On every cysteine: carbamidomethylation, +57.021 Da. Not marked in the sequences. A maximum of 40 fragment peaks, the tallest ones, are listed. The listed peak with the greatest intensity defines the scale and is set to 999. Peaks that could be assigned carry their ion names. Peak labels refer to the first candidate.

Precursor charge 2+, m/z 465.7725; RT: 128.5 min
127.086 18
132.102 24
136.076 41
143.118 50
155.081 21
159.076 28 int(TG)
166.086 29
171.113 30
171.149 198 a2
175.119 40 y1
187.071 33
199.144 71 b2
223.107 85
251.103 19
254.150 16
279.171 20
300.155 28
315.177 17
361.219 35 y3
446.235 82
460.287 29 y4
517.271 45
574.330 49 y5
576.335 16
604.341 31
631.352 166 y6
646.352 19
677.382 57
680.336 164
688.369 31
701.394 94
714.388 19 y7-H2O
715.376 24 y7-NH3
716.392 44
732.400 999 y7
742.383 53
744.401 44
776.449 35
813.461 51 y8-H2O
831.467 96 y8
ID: VVTGNVSVR
Estimated probability: 99%
Could also be: none close
Molecular formula: C39H71N13O13
Explained intensity: 61%
Cleavages seen: 7 of 8
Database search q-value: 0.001
Measured neutral mass: 929.530 Da
Order not shown by the fragments: S7-V8

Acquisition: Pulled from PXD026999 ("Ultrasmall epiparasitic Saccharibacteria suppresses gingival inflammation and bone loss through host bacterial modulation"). Species: Schaalia odontolytica. The proteins had been digested by trypsin. Measured on Orbitrap Fusion.